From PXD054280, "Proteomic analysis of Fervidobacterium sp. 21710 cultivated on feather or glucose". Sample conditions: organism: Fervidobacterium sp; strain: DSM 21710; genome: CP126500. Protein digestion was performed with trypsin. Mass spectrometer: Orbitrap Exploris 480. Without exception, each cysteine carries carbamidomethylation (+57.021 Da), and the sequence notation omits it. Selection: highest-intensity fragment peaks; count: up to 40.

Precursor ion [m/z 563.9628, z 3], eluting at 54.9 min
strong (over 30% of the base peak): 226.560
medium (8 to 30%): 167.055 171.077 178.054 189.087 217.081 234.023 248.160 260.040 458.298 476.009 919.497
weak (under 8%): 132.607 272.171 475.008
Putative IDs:
- TDVNELVM[Oxidation]AKDPLTK [fairly confident]
Elemental formula: C72H124N18O26S | Theoretical neutral mass: 1688.8655 Da | Mass error: +0.6 ppm | Cleavages seen: 4 of 14 | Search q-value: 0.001 | Source protein: Sugar ABC transporter substrate-binding protein (JM64_02025, A0A172T1T5) | Location: 325-339 | Neutral mass: 1688.867 Da | Residues the ladder does not order: T1-D2, V3-V7, M8-D11, P12-L13, T14-K15
Fragment matches: 189.09: a2 | 217.08: b2 | 248.16: y2 | 458.30: y4 | 919.50: y8